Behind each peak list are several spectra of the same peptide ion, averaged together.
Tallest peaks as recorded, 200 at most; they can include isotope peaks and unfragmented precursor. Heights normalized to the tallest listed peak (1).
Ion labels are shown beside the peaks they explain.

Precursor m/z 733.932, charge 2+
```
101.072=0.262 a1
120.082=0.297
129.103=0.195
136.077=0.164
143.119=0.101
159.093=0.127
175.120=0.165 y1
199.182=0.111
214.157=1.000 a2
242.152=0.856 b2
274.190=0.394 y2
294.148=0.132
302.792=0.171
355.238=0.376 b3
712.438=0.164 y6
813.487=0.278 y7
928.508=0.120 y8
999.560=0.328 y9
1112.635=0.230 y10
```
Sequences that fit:
#1 (+57.02)-ALLIADTPIIDVR (confidence 0.99)
PTMs: carbamidomethylation on the N-terminus; Elemental formula: C66H115N17O20; Monoisotopic mass: 1465.8504 Da; Intensity explained: 76%; Cleavages seen: 8 of 12; Stretches of unproven order: A1-L2, P8-D11

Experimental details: The sample material stems from Escherichia coli. The data were collected using HCD fragmentation.